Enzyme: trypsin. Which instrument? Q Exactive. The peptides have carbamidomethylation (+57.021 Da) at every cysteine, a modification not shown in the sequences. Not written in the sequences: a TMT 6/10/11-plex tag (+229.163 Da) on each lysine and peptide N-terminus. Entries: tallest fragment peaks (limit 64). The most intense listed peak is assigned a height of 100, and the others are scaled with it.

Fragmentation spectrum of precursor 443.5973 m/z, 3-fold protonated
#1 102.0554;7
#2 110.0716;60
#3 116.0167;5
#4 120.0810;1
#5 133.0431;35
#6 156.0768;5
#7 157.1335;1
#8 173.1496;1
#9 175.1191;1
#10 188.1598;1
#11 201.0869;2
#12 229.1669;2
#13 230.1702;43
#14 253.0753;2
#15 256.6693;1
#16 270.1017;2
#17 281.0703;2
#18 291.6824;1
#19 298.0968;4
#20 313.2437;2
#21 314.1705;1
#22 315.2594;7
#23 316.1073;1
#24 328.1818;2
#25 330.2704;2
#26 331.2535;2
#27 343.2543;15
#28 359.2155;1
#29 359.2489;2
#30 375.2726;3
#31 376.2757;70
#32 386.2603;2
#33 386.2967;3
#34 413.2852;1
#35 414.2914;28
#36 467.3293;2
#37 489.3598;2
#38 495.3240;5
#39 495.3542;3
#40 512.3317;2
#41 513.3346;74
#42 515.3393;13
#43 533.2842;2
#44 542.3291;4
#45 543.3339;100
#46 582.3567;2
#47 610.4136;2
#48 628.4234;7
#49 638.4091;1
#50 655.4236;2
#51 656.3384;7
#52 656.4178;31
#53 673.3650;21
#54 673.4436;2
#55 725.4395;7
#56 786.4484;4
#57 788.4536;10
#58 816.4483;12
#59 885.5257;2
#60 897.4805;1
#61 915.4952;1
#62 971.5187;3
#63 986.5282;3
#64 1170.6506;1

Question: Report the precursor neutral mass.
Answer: Take the m/z, subtract 1.00728, multiply what remains by 3, and you get 1327.770 Da.

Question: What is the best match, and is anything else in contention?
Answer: IAELCHK, 0.99

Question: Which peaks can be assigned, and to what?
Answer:
543.3339  b3
513.3346  y2
376.2757  y1
110.0716  imm. H
230.1702  cleaved tag
133.0431  imm. C(cam)
656.4178  b4
414.2914  b2
673.3650  y3
343.2543  b1
515.3393  a3
816.4483  b5
788.4536  a5
315.2594  a1
628.4234  a4
656.3384  y3-NH3
102.0554  imm. E
495.3240  y2-H2O
786.4484  y4
298.0968  internal CH
986.5282  y6
386.2967  a2
359.2489  y1-NH3
201.0869  internal AE
270.1017  internal CH-CO
915.4952  y5
638.4091  b4-H2O
897.4805  y5-H2O
314.1705  internal AEL

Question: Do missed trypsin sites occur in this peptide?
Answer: No missed cleavages.